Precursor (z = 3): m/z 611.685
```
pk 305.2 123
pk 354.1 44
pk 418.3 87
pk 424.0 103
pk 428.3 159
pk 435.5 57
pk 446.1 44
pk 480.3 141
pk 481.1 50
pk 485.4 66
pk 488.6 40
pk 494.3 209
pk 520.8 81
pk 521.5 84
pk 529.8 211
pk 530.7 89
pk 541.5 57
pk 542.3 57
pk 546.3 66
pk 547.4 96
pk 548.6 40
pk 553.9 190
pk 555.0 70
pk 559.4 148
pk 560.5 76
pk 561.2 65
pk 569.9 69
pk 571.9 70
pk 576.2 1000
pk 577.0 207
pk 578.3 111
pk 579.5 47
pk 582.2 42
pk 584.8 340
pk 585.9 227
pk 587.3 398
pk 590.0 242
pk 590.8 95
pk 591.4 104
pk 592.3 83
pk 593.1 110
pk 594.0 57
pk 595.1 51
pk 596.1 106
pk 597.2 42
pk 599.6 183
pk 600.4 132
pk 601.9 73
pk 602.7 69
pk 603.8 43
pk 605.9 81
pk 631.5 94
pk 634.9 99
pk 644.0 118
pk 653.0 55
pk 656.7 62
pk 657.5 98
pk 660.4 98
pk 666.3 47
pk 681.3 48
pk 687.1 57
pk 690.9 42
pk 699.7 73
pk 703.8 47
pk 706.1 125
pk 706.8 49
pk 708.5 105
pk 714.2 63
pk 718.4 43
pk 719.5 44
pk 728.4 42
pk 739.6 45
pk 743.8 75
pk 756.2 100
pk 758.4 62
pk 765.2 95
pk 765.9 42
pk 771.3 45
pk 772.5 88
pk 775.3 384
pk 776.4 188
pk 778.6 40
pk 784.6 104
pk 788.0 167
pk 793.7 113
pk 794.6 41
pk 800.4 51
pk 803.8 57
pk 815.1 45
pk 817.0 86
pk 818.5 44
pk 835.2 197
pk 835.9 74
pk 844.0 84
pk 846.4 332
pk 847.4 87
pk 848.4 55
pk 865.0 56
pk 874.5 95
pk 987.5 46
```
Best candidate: KVSITPTFLADIELGTK
Match confidence: almost certain
Explained intensity: 34%
Bond coverage: 10 of 16
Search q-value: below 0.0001
Protein match: Transcriptional regulator (B2M23_01765, A0AAC9QR44)
Species: Eubacterium limosum
Neutral mass: 1832.033 Da
Order taken from the database: K1-I4, T5-T7, T16-K17
Explained peaks: 305.2 is y3; 418.3 is y4; 424.0 is y8^2; 428.3 is b4; 480.3 is y9^2; 494.3 is b9^2; 529.8 is b10^2; 547.4 is y5; 548.6 is y5+i; 553.9 is y10^2; 587.3 is b11^2; 605.9 is precursor-H2O^3; 644.0 is b12^2 or y12-H2O^2; 660.4 is y6; 708.5 is b13^2; 758.4 is y7-NH3; 765.2 is b14^2; 775.3 is y7; 776.4 is y7+i; 793.7 is b15^2; 844.0 is b16^2 or y16-H2O^2; 846.4 is y8; 847.4 is y8+i; 874.5 is b8; 987.5 is b9

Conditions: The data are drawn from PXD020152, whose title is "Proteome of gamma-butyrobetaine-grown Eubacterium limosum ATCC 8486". Source species: Eubacterium limosum. The sample: strain: ATCC 8486; genome: CP019962.1; material: cells; treatment: gamma-butyrobetaine as growth substrate; dose: 50 mM; medium: defined anaerobic low salt medium. Digestion enzyme: trypsin. The instrument used was Orbitrap Fusion. Fragment m/z values are accurate only to about 0.5.